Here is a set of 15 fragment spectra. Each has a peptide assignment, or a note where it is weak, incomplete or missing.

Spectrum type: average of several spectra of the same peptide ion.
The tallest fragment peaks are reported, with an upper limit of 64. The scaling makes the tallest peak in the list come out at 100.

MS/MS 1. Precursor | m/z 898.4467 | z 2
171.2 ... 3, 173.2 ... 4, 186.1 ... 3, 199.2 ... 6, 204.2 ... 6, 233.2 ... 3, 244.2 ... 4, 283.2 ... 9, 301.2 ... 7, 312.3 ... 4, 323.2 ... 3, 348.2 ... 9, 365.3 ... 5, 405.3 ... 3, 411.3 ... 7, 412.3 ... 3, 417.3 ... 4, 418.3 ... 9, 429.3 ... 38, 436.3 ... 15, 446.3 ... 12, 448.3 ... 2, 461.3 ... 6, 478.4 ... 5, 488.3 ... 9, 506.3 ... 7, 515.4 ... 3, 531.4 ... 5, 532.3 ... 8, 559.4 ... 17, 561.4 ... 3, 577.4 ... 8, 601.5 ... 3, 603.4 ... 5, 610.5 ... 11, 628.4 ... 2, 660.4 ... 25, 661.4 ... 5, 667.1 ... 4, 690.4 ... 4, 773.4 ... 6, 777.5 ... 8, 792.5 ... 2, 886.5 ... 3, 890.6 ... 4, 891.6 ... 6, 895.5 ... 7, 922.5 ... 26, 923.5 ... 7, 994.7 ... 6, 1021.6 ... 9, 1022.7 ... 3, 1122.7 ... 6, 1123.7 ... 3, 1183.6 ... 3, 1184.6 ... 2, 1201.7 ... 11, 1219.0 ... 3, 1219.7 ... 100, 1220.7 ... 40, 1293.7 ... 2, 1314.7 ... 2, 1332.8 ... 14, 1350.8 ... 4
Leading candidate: AATGYLPTVFDGSSPGAGK 0.99
Modified residues: none
Elemental formula: C80H122N20O27
Share of listed intensity explained: 70%
Cleavages seen: 10 of 18
Ion assignments: 1219.7 y13; 1220.7 y13 M+1; 429.3 y5; 922.5 y10; 660.4 y8; 559.4 b6-H2O; 436.3 a5; 1332.8 y14; 446.3 b5-H2O; 1201.7 y13-H2O; 610.5 y13++; 283.2 b4-H2O; 1021.6 y11 or b10; 577.4 b6; 923.5 y10 M+1; 411.3 y5-H2O; 301.2 b4; 1122.7 y12; 204.2 y2; 603.4 y7; 661.4 y8 M+1; 667.1 y14++; 244.2 b3; 186.1 y2-H2O; 1123.7 y12 M+1; 1314.7 y14-H2O

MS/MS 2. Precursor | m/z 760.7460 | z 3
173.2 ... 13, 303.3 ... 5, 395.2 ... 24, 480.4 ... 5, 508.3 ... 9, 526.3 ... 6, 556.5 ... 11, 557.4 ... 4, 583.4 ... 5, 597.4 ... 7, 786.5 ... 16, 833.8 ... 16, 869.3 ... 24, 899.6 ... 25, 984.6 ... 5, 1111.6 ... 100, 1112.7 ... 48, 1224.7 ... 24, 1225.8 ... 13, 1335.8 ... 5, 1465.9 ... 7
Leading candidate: ETLSLAAELQLPDLWAPERK 0.90
Modified residues: none
Elemental formula: C103H166N26O32
Share of listed intensity explained: 81%
Cleavages seen: 8 of 19
Ion assignments: 1111.6 y9; 1112.7 y9 M+1; 899.6 y7; 869.3 y15++; 1224.7 y10; 786.5 y6; 833.8 y14++; 1225.8 y10 M+1; 597.4 b6-H2O; 1465.9 y12; 526.3 b5-H2O; 303.3 y2; 1335.8 y11-NH3; 583.4 y5-NH3

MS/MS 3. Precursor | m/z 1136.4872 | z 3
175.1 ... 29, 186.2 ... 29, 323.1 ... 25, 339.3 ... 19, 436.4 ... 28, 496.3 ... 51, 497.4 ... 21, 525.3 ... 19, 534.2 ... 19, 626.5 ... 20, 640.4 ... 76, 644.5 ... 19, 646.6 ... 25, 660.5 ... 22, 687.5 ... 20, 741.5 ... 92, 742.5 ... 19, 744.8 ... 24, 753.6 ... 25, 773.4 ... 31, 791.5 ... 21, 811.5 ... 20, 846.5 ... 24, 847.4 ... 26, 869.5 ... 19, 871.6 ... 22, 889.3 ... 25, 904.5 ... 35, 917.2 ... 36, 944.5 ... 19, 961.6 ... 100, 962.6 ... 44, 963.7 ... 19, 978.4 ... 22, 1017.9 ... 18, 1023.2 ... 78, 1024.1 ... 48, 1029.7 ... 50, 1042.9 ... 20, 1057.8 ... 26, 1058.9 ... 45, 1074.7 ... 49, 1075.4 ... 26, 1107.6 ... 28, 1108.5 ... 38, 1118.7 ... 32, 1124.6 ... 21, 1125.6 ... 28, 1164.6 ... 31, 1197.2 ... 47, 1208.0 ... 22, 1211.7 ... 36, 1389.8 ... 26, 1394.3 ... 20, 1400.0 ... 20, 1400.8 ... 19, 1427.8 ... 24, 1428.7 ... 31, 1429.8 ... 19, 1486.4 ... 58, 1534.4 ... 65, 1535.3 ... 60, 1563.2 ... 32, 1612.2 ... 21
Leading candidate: ANPGPPSSYGSGGYGPQ(+0.98)GGGSFSESYGYTGSPSHR 0.99
Modified residues: deamidation on Q17
Elemental formula: C147H203N41O54
Share of listed intensity explained: 56%
Cleavages seen: 20 of 34
Ion assignments: 961.6 y9; 741.5 y7; 640.4 y6; 1534.4 y31++; 1486.4 y30++; 496.3 y4; 1029.7 y20++; 1197.2 y24++; 1058.9 y21++; 962.6 y9 M+1; 1211.7 y11; 917.2 y18++; 904.5 y8; 1563.2 y32++; 1428.7 b16-H2O or y29-H2O++; 175.1 y1; 186.2 b2; 1107.6 y10-NH3; 436.4 b9++; 323.1 b4-NH3; 846.5 y26+++; 1427.8 y13; 871.6 b9; 1612.2 y33++; 1124.6 y10; 497.4 y4 M+1; 1394.3 y28++; 1042.9 y32+++; 742.5 y7 M+1; 534.2 b6; 944.5 y9-NH3

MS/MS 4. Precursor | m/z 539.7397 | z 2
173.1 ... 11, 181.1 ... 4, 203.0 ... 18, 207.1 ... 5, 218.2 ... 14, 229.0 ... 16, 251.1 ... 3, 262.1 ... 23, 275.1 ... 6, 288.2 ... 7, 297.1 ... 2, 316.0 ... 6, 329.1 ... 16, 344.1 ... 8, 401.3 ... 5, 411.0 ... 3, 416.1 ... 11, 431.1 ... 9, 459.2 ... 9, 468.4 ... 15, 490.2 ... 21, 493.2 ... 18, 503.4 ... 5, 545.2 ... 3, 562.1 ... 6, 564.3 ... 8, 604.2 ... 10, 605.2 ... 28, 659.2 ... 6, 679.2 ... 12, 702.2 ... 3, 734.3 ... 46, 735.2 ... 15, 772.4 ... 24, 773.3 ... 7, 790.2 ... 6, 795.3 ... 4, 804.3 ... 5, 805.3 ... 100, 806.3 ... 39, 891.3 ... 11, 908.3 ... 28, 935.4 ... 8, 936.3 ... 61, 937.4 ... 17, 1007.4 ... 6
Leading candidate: AAMAEDDLDK 0.99
Modified residues: none
Elemental formula: C43H71N11O19S
Share of listed intensity explained: 51%
Cleavages seen: 7 of 9
Ion assignments: 805.3 y7; 936.3 y8; 734.3 y6; 806.3 y7 M+1; 605.2 y5; 262.1 y2; 490.2 y4; 937.4 y8 M+1; 735.2 y6 M+1; 1007.4 y9

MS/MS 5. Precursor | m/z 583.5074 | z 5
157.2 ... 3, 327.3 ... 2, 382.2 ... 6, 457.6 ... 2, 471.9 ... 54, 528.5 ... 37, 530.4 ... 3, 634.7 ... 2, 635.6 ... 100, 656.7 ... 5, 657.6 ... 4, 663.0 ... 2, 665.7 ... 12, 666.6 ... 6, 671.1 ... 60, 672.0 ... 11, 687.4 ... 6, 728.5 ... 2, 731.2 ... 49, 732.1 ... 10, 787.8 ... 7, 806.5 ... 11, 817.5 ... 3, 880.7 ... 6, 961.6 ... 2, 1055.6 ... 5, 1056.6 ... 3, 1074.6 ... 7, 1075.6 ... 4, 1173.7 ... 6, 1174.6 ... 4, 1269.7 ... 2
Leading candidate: DHEAPHLAALVDALLVTANRPNHAPDR 0.90
Modified residues: none
Elemental formula: C126H201N41O39
Share of listed intensity explained: 84%
Cleavages seen: 9 of 26
Ion assignments: 635.6 b12++; 671.1 b13++; 471.9 b9++; 731.2 y13++; 528.5 b10++; 665.7 y12-H2O++; 806.5 y7; 787.8 y14++; 382.2 b3; 880.7 y16++; 687.4 b6; 1173.7 y22-H2O++; 1055.6 b10; 157.2 y1-H2O; 1056.6 b10 M+1; 1269.7 b12

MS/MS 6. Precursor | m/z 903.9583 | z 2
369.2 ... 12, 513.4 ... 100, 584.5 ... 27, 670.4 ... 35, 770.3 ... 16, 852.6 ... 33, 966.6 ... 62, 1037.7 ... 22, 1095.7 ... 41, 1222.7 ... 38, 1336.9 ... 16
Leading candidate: ATNPSNGAGADVPAAPAAVR 0.90
Modified residues: none
Elemental formula: C75H123N25O27
Share of listed intensity explained: 70%
Cleavages seen: 6 of 19
Ion assignments: 513.4 y5; 966.6 y10; 1222.7 y14; 584.5 y6; 1037.7 y11; 1336.9 y15; 770.3 b9

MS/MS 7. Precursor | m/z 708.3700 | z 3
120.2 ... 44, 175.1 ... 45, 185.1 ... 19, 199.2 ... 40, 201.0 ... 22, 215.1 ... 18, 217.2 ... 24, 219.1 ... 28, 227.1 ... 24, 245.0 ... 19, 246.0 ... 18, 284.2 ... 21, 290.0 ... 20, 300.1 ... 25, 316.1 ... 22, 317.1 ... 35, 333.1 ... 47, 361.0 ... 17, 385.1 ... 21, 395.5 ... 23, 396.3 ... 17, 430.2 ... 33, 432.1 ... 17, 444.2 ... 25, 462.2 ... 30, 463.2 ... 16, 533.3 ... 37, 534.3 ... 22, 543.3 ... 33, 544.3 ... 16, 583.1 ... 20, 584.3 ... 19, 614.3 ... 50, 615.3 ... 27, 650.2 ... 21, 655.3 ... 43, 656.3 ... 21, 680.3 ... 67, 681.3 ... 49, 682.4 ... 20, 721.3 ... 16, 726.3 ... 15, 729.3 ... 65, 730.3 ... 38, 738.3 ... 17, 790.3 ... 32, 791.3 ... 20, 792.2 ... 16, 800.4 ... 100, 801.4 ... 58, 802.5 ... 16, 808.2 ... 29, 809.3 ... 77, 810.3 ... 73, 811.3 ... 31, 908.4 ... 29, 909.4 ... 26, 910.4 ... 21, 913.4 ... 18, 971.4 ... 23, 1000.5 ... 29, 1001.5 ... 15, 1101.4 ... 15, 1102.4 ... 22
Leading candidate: FAAAM(+15.99)AAASPFASLADALLAAR 0.99
Modified residues: oxidation on M5
Elemental formula: C95H151N25O28S
Share of listed intensity explained: 41%
Cleavages seen: 15 of 21
Ion assignments: 800.4 y8; 729.3 y7; 801.4 y8 M+1; 614.3 y6; 175.1 y1; 730.3 y7 M+1; 317.1 y3; 543.3 y5; 430.2 y4; 790.3 b9-H2O; 1000.5 y10; 908.4 y19-H2O++; 808.2 b9; 219.1 b2; 300.1 y3-NH3; 201.0 b2-H2O; 650.2 b7; 791.3 b9-H2O M+1; 290.0 b3; 913.4 y9; 361.0 b4; 721.3 b8; 544.3 y5 M+1; 1001.5 y10 M+1

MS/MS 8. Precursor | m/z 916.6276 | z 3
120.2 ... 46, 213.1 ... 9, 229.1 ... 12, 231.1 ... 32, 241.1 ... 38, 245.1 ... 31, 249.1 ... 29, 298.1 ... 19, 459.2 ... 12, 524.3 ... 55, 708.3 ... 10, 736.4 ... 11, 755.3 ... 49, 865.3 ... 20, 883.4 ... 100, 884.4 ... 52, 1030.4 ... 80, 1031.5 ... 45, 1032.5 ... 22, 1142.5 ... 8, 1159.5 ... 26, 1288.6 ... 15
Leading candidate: EDVDLT(+79.97)S(+79.97)S(+79.97)DEEEEFEDDYDAR 0.90
Modified residues: phosphorylation on T6, phosphorylation on S7 and phosphorylation on S8
Elemental formula: C102H149N24O59P3
Share of listed intensity explained: 64%
Cleavages seen: 7 of 20
Ion assignments: 883.4 y7; 1030.4 y8; 524.3 y4; 120.2 imm(F); 1031.5 y8 M+1; 245.1 b2; 1159.5 y9; 865.3 y7-H2O; 1288.6 y10; 459.2 b4; 229.1 y2-NH3; 736.4 y6-H2O; 1142.5 y9-NH3

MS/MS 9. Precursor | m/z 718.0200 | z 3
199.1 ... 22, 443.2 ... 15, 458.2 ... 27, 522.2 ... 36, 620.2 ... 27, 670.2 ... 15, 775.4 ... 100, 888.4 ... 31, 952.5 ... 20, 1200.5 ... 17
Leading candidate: ATDPPVPFDM(+15.99)LLGLFAEM(+15.99)R 0.60; or anything else 0.40
Ion assignments: 522.2 y4; 952.5 y8; 1200.5 b11

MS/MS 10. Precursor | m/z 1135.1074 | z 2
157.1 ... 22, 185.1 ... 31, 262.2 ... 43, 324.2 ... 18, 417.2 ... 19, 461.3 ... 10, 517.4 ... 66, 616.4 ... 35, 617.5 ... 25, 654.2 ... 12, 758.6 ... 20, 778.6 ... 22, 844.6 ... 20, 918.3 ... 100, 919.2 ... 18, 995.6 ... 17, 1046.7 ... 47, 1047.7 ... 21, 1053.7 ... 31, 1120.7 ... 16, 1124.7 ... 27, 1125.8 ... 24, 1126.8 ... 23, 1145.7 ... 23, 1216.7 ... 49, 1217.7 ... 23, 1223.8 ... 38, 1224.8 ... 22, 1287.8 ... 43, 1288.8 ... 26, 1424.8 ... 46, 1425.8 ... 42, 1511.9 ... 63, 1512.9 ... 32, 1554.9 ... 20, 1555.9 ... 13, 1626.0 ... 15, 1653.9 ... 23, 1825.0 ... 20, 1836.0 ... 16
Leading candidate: ALYSPLLSHAAVSDEVVAALDK 0.99
Modified residues: none
Elemental formula: C102H165N25O33
Share of listed intensity explained: 81%
Cleavages seen: 13 of 21
Organism: Zea mays
Ion assignments: 918.3 y18++; 517.4 y5; 1511.9 y15; 1216.7 y12; 1046.7 y10; 1424.8 y14; 262.2 y2; 1287.8 y13; 1223.8 b12; 616.4 y6; 1512.9 y15 M+1; 1053.7 b10; 185.1 b2; 1124.7 b11; 1288.8 y13 M+1; 1125.8 b11 M+1; 1653.9 b16; 1145.7 y11; 1217.7 y12 M+1; 157.1 a2; 1224.8 b12 M+1; 1047.7 y10 M+1; 758.6 b7; 1554.9 b15; 844.6 y8; 417.2 b4-H2O; 995.6 b20-H2O++; 1626.0 a16; 1555.9 b15 M+1

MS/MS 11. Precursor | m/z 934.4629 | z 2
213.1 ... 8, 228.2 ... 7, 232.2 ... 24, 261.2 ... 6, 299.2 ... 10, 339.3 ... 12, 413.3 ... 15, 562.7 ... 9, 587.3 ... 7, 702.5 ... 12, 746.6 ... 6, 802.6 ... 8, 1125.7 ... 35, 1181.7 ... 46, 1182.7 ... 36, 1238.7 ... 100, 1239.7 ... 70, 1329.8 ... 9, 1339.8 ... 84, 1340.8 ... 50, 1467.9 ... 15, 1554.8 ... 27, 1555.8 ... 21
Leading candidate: DVVSQTGGPYYQVELGR 0.90
Modified residues: none
Elemental formula: C82H126N22O28
Share of listed intensity explained: 78%
Cleavages seen: 7 of 16
Ion assignments: 1238.7 y11; 1339.8 y12; 1239.7 y11 M+1; 1340.8 y12 M+1; 1181.7 y10; 1182.7 y10 M+1; 1554.8 y14; 232.2 y2; 1555.8 y14 M+1; 1467.9 y13; 562.7 y9++

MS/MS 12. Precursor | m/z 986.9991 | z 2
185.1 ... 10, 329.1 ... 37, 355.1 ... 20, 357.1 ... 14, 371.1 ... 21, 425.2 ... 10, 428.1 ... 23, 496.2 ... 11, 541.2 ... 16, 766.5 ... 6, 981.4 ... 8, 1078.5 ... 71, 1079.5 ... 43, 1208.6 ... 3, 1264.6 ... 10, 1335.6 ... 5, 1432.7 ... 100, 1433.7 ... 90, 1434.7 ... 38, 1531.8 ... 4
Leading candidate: ALDAAVPAGEPPAALHDAMR 0.90
Modified residues: none
Elemental formula: C85H137N25O27S
Share of listed intensity explained: 72%
Cleavages seen: 8 of 19
Ion assignments: 1432.7 y14; 1433.7 y14 M+1; 1078.5 y10; 1079.5 y10 M+1; 371.1 b4; 541.2 b6; 185.1 b2; 425.2 b5-NH3; 1264.6 y12; 981.4 y9; 1335.6 y13; 1531.8 y15

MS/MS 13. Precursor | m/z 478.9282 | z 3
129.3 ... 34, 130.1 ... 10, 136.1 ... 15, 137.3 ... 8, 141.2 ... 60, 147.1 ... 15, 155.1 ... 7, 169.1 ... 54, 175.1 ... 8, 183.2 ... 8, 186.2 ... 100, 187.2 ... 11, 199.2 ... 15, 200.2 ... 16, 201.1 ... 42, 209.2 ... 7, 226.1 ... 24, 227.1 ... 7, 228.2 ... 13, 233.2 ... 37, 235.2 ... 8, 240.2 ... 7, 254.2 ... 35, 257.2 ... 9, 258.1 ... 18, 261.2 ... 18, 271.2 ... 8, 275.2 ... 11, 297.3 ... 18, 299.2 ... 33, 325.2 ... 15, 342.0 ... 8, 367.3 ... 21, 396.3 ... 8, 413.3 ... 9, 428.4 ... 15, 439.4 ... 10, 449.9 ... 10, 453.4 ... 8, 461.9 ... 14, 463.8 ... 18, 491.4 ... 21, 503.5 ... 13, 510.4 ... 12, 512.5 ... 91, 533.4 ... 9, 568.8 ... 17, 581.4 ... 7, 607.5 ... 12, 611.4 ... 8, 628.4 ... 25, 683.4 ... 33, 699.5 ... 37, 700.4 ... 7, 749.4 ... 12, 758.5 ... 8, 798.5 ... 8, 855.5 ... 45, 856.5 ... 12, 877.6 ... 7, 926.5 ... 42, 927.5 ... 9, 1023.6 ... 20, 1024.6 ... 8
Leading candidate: ANIIPAGVAHSEQK 0.99
Modified residues: none
Elemental formula: C62H103N19O20
Share of listed intensity explained: 44%
Cleavages seen: 10 of 13
Ion assignments: 186.2 b2; 512.5 y10++; 855.5 y8; 926.5 y9; 699.5 y6; 299.2 b3; 628.4 y5; 491.4 y4 or b5-H2O; 1023.6 y10; 463.8 y9++ or b10-H2O++; 568.8 y11++; 428.4 y8++; 147.1 y1; 856.5 y8 M+1; 275.2 y2; 927.5 y9 M+1; 798.5 y7; 1024.6 y10 M+1; 271.2 a3; 342.0 y10+++; 700.4 y6 M+1

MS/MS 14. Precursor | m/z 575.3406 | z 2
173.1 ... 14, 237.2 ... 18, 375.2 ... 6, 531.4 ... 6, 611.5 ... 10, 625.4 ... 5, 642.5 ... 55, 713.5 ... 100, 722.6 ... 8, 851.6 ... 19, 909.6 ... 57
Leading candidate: AEVHALIQLR 0.60; or anything else 0.40
Ion assignments: 713.5 y6; 642.5 y5; 173.1 a2; 625.4 y5-NH3

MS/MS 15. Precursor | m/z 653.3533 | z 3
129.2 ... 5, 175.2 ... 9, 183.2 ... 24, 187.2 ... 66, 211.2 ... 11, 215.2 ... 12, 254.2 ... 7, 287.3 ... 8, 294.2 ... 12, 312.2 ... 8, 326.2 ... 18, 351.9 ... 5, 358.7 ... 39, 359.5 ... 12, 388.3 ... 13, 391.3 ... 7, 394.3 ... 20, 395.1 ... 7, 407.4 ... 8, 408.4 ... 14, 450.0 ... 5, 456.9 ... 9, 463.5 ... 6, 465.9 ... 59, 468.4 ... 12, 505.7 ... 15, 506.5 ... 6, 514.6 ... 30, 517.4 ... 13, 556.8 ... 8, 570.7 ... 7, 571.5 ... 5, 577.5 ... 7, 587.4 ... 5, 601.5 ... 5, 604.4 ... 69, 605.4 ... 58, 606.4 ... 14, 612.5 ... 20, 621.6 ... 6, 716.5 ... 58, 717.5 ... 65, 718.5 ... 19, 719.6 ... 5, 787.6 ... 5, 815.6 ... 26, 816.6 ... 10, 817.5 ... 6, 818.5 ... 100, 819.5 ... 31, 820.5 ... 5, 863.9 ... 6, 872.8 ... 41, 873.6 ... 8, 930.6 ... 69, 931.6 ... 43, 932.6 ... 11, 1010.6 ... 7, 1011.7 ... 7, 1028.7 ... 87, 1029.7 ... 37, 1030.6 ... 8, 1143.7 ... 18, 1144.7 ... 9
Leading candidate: DVPRHPLDPLTISEVNR 0.99
Modified residues: none
Elemental formula: C85H140N26O27
Share of listed intensity explained: 67%
Cleavages seen: 13 of 16
Ion assignments: 818.5 y7; 1028.7 y9; 930.6 b8; 604.4 y5; 187.2 a2; 717.5 y6; 465.9 b8++; 872.8 y15++; 1029.7 y9 M+1; 819.5 y7 M+1; 514.6 b9++; 815.6 b7; 612.5 b11-H2O++; 718.5 y6 M+1; 1143.7 y10; 408.4 b7++; 388.3 y3; 517.4 y4; 294.2 b3-H2O; 468.4 b4; 359.5 y6++; 215.2 b2; 816.6 b7 M+1; 175.2 y1; 456.9 b8-H2O++; 1144.7 y10 M+1; 312.2 b3; 1011.7 y9-NH3; 577.5 a5; 621.6 b11++; 787.6 a7; 351.9 b6++

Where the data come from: The material is from Zea mays. Dissociation method: HCD. MS2 resolution: low (0.5 m/z tolerance).